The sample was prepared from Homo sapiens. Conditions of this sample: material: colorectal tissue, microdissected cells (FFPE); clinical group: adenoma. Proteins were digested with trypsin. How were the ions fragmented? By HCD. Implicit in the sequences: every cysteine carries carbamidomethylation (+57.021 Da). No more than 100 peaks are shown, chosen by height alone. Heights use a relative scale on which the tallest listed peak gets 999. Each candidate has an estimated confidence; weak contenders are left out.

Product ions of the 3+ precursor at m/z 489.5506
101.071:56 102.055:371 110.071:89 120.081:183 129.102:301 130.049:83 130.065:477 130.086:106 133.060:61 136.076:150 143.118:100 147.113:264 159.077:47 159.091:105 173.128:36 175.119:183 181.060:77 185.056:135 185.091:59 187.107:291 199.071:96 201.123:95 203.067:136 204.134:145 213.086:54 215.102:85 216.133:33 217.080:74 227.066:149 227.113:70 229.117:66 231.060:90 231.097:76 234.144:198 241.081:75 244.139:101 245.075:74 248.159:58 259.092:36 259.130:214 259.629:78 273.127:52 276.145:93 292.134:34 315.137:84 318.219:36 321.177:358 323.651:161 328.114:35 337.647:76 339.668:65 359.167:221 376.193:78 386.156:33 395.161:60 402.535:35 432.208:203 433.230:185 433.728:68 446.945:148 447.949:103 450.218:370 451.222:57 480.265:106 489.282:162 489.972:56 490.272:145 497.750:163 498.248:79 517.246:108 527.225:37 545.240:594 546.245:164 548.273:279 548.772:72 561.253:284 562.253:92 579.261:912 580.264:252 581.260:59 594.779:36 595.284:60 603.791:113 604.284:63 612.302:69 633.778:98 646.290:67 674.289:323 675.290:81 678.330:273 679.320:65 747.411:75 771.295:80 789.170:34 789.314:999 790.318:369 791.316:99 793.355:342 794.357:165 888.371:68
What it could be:
#1 SRDWEDVEESSK, firm
Mods: none
Molecular formula: C60H91N17O26
Calculated mass: 1465.6321 Da
Intensity explained: 62%
Bonds covered: 10 of 11
Precursor neutral mass: 1465.630 Da
Order not shown by the fragments: S1-R2
Peaks accounted for: {"102.055": "imm E", "129.102": "y1-H2O", "130.086": "y1-NH3", "147.113": "y1", "159.091": "imm W", "187.107": "internal DV-CO", "199.071": "internal ES-H2O", "201.123": "internal VE-CO", "215.102": "internal DV", "216.133": "y2-H2O", "217.080": "internal ES", "227.066": "internal ED-H2O", "227.113": "b2-NH3", "229.117": "internal VE", "231.097": "internal EE-CO", "234.144": "y2", "241.081": "internal EE-H2O", "244.139": "b2", "245.075": "internal ED", "259.092": "internal EE", "273.127": "b4 2+", "321.177": "y3", "337.647": "b5 2+", "339.668": "y6 2+", "359.167": "b3", "386.156": "b6-H2O 2+", "395.161": "b6 2+", "432.208": "y4-H2O", "450.218": "y4", "451.222": "y4 iso1", "545.240": "b4", "546.245": "b4 iso1", "561.253": "y5-H2O", "562.253": "y5-H2O iso1", "579.261": "y5", "580.264": "y5 iso1", "646.290": "a5", "674.289": "b5", "675.290": "b5 iso1", "678.330": "y6", "789.314": "b6", "790.318": "b6 iso1", "791.316": "b6 iso2", "793.355": "y7", "794.357": "y7 iso1"}